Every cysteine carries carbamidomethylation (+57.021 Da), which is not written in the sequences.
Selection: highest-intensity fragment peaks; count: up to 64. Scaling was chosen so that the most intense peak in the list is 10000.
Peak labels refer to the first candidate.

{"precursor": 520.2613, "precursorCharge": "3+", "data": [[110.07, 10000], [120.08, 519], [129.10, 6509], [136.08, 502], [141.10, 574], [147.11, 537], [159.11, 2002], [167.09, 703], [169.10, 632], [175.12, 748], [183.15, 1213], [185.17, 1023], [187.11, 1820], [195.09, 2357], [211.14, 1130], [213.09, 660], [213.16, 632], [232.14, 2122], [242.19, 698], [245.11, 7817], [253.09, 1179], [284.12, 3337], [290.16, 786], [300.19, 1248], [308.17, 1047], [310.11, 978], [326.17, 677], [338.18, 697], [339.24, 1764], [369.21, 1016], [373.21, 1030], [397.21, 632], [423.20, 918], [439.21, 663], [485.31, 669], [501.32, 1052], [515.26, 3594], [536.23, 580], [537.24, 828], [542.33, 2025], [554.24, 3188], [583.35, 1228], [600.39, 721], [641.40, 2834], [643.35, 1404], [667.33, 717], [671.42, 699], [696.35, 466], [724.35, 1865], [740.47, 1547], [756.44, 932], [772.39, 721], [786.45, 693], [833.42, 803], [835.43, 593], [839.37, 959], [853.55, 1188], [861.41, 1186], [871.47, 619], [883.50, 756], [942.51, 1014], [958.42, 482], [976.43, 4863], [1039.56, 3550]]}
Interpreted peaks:
* 245.11 = y2
* 373.21 = y3
* 187.11 = y3²⁺
* 583.35 = y5
* 835.43 = y7
* 195.09 = b2
* 308.17 = b3
* 439.21 = b4
* 554.24 = b5
* 667.33 = b6
* 724.35 = b7
* 861.41 = b8
* 976.43 = b9
* 290.16 = b3-H2O
* 536.23 = b5-H2O
* 958.42 = b9-H2O
* 167.09 = a2
* 696.35 = a7
* 183.15 = internal PL-CO
* 211.14 = internal PL
* 213.09 = internal DP
* 242.19 = internal LK
* 253.09 = internal HD
* 310.11 = internal GHD
* 326.17 = internal DPL
* 339.24 = internal PLK
* 423.20 = internal DIGH
* 110.07 = Imm-H
Peptide: HGLMDIGHDPLKPE
Probability: 99%
Not ruled out: -
PTMs: none
Theoretical neutral mass: 1557.7610 Da
Mass error: +0.7 ppm
Explained intensity: 51%
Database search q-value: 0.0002
Source protein: DUF3140 domain-containing protein (SRIMR7_38495, A0ABY3ZE10)
Protein positions: 97-110
Organism: Streptomyces rimosus
Precursor neutral mass: 1557.762 Da

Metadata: Organism(s): Streptomyces rimosus subsp. rimosus. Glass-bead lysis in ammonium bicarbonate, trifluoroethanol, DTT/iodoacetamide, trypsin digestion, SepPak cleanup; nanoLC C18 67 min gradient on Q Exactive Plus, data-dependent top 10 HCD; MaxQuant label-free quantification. Sample conditions: material: cells. Proteins were cut into peptides with trypsin. Fragment m/z values are singly charged equivalents where a charge could be assigned, and as recorded otherwise.